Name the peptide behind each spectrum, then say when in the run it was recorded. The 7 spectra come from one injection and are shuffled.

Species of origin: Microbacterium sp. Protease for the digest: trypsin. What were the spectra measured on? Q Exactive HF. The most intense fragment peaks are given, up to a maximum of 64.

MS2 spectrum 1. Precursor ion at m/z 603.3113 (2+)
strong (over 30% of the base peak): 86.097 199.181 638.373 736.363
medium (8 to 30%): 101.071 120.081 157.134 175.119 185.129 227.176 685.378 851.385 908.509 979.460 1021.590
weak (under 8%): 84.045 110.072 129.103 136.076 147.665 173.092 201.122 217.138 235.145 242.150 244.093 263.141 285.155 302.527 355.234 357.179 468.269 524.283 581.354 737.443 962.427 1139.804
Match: ILQDPDTTFR - 99%
Marked peaks:
- y1, 175.119
- y4, 524.283
- y6, 736.363
- y7, 851.385
- b2, 227.176
- b3, 355.234
- y8-NH3, 962.427
- a2, 199.181
- internal-LQ, 242.150
- internal-QD, 244.093
- internal-LQD, 357.179
- imm(Q-NH3), 84.045
- imm(L/I), 86.097
- imm(Q), 101.071
- imm(F), 120.081
Eluted at 42.0 min

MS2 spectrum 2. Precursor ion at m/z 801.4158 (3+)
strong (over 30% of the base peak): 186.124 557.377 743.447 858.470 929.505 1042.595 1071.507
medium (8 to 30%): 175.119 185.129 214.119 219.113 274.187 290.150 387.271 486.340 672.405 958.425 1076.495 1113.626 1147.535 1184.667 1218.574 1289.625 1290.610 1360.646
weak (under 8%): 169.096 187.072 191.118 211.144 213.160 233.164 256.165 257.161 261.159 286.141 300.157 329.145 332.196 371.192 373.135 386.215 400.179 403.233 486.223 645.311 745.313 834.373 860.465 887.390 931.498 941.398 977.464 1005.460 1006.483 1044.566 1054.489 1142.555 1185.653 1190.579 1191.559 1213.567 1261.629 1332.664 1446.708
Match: NVDGTDREALFAALADADAVLVR - 99%
Marked peaks:
- y1, 175.119
- y2, 274.187
- y3, 387.271
- y4, 486.340
- y5, 557.377
- y6, 672.405
- y7, 743.447
- y8, 858.470
- y9, 929.505
- y10, 1042.595
- y11, 1113.626
- y12, 1184.667
- b2, 214.119
- b3, 329.145
- b8, 887.390
- b9, 958.425
- b10, 1071.507
- b11, 1218.574
- b12, 1289.625
- b12^2+, 645.311
- b13, 1360.646
- y2-NH3, 257.161
- b9-NH3, 941.398
- b10-NH3, 1054.489
- a2, 186.124
- a11, 1190.579
- a13, 1332.664
- internal-AL, 185.129
- internal-AD, 187.072
- internal-FA-CO, 191.118
- internal-VL, 213.160
- internal-FA, 219.113
- internal-LF-CO, 233.164
- internal-AAL, 256.165
- internal-LF, 261.159
- internal-DAV, 286.141
- internal-FAA, 290.150
- internal-LAD, 300.157
- internal-ALF, 332.196
- internal-ALAD, 371.192
- internal-ADAD, 373.135
- internal-ALFA, 403.233
Eluted at 112.2 min

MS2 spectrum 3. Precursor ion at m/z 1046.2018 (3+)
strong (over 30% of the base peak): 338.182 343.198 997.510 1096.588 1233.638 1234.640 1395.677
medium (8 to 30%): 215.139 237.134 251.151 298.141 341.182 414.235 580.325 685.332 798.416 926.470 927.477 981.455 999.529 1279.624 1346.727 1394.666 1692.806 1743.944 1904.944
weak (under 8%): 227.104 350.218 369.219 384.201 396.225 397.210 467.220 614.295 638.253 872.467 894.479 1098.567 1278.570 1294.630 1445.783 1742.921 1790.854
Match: TIQAPVFHVNGDDPEAVIHVAQLAFEYR - 99%
Marked peaks:
- y2, 338.182
- y3, 467.220
- y4, 614.295
- y5, 685.332
- y6, 798.416
- y7, 926.470
- y8, 997.510
- y9, 1096.588
- y10, 1233.638
- y11, 1346.727
- y12, 1445.783
- y15, 1742.921
- b2, 215.139
- b3, 343.198
- b4, 414.235
- b8, 894.479
- b12, 1279.624
- b13, 1394.666
- b17, 1790.854
- b4-H2O, 396.225
- b4-NH3, 397.210
- internal-PE, 227.104
- internal-HV, 237.134
- internal-IH, 251.151
- internal-PEA, 298.141
- internal-VIH, 350.218
- internal-VFH, 384.201
- internal-PVFHV, 580.325
- y7 iso1, 927.477
- y10 iso1, 1234.640
- b13 iso1, 1395.677
Eluted at 104.4 min

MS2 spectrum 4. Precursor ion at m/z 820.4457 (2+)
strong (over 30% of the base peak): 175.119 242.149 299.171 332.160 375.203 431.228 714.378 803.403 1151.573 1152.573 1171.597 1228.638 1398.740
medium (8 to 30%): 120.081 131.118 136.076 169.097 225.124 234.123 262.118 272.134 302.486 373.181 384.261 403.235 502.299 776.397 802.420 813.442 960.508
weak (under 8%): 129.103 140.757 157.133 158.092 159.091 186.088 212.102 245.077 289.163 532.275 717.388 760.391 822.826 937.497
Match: IQGIGPNFVPDVLDR - 99%
Marked peaks:
- y1, 175.119
- y3, 403.235
- y4, 502.299
- y6, 714.378
- y7, 813.442
- y8, 960.508
- y10, 1171.597
- y11, 1228.638
- y13, 1398.740
- b2, 242.149
- b3, 299.171
- y1-NH3, 158.092
- y2-H2O, 272.134
- b2-NH3, 225.124
- internal-QG, 186.088
- internal-PN, 212.102
- internal-NF-CO, 234.123
- internal-NF, 262.118
- imm(F), 120.081
Eluted at 90.4 min

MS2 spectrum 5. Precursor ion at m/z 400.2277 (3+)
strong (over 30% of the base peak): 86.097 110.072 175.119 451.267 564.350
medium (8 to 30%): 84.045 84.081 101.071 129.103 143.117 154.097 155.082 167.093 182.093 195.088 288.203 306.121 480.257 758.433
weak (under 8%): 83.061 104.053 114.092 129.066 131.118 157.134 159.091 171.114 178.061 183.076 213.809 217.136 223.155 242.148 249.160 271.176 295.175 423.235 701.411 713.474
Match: QALQGHLYIR - 99%
Marked peaks:
- y1, 175.119
- y2, 288.203
- y3, 451.267
- y4, 564.350
- y5, 701.411
- y6, 758.433
- y2-NH3, 271.176
- b2-H2O, 182.093
- b2-NH3, 183.076
- b3-H2O, 295.175
- b4-H2O, 423.235
- b5-H2O, 480.257
- a1, 101.071
- internal-GH-CO, 167.093
- internal-GH, 195.088
- internal-LQ, 242.148
- imm(Q-NH3), 84.045
- imm(L/I), 86.097
- imm(H), 110.072
Eluted at 24.9 min

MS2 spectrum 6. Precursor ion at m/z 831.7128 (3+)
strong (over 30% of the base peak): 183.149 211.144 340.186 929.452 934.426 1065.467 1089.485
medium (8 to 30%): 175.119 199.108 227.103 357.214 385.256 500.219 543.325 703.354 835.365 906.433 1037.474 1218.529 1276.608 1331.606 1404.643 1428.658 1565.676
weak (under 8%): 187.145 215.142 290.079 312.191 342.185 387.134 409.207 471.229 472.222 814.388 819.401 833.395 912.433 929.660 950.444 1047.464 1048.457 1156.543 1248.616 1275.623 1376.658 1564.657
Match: DGTEREFVMPLEC(+57.02)PEC(+57.02)GTPLR - 99%
Marked peaks:
- y1, 175.119
- y3, 385.256
- y5, 543.325
- y6, 703.354
- y8, 929.452
- y9, 1089.485
- y10, 1218.529
- y11, 1331.606
- y12, 1428.658
- b7, 835.365
- b8, 934.426
- b9, 1065.467
- b12, 1404.643
- y7-H2O, 814.388
- y8-NH3, 912.433
- y17-NH3^2+, 1037.474
- b9-H2O, 1047.464
- a8, 906.433
- a12, 1376.658
- internal-PL-CO, 183.149
- internal-TP, 199.108
- internal-PL, 211.144
- internal-PE, 227.103
- internal-EC(+57.02), 290.079
- internal-TPL, 312.191
- internal-PLE, 340.186
- internal-MPL, 342.185
- internal-EC(+57.02)P, 387.134
- internal-MPLE, 471.229
- internal-PLEC(+57.02), 500.219
Eluted at 74.9 min

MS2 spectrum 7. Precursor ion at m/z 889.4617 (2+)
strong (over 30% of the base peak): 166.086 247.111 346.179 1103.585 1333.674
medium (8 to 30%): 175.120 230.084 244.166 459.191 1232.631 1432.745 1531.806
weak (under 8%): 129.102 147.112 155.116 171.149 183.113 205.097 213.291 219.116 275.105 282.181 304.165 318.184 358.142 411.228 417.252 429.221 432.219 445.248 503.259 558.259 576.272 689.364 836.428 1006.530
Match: VM(+15.99)VVTEPGLFSVAAADR - 99%
Marked peaks:
- y1, 175.120
- y4, 432.219
- y5, 503.259
- y7, 689.364
- y8, 836.428
- y10, 1006.530
- y11, 1103.585
- y12, 1232.631
- y13, 1333.674
- y14, 1432.745
- y15, 1531.806
- b2, 247.111
- b3, 346.179
- b4, 445.248
- b2-CH4SO, 183.113
- b3-CH4SO, 282.181
- a2, 219.116
- a3, 318.184
- a4, 417.252
Eluted at 76.9 min